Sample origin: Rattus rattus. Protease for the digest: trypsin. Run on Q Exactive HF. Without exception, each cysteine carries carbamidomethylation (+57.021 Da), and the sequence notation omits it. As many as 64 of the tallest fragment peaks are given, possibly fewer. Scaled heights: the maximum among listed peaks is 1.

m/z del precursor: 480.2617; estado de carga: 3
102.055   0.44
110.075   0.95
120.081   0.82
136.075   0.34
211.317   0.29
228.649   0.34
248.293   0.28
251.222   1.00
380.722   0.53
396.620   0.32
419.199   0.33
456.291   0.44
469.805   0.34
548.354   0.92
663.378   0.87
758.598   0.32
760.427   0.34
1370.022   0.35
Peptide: IHIEGEPDFRLI
Estimated confidence: probable, 85%
PTMs: none; Formula: C66H103N17O19; Calculated mass: 1437.7616 Da; Precursor error: +1.1 ppm; Explained intensity: 43%; Measured neutral mass: 1437.763 Da; Specificity: one end was not made by the enzyme; Order not fixed by the main ion series: I1-E6, F9-I12
Interpreted peaks:
  548.35 y4
  663.38 y5
  760.43 y6
  380.72 y6(2+)
  102.06 imm. E
  120.08 imm. F